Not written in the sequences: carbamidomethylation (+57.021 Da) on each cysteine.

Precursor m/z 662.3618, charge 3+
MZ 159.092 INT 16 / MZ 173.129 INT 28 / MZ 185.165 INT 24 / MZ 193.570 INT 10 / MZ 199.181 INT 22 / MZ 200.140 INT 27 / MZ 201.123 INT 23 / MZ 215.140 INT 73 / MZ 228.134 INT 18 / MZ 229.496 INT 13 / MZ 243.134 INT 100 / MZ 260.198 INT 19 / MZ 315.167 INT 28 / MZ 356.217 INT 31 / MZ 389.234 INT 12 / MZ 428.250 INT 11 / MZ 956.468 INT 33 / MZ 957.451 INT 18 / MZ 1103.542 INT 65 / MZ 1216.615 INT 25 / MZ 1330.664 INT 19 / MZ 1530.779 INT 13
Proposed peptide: IELVSLNIFDDSHIEIK
Conf.: firm, 99%
PTMs: none | Chemical formula: C90H145N21O29 | Theoretical neutral mass: 1984.0517 Da | Precursor error: +6.0 ppm | Measured neutral mass: 1984.064 Da | Residues the ladder does not order: I1-E2, S5-L6, D10-E15, I16-K17
Assigned peaks: 173.13 (internal SL-28) | 200.14 (internal LN-28) | 201.12 (internal SL) | 215.14 (a(2)) | 228.13 (internal LN) | 243.13 (b(2)) | 260.20 (y(2)) | 315.17 (internal SLN) | 356.22 (b(3)) | 428.25 (internal SLNI) | 956.47 (y(8)) | 1103.54 (y(9)) | 1216.62 (y(10)) | 1330.66 (y(11)) | 1530.78 (y(13))

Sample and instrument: The sample: organism: Plasmodium falciparum; strain: NF54; extract: streptavidin pull-down of biotinylated proteins; method: nanoLC-MS/MS Orbitrap Exploris 480 DDA positive mode. Enzyme: trypsin. Method used for fragmentation: HCD.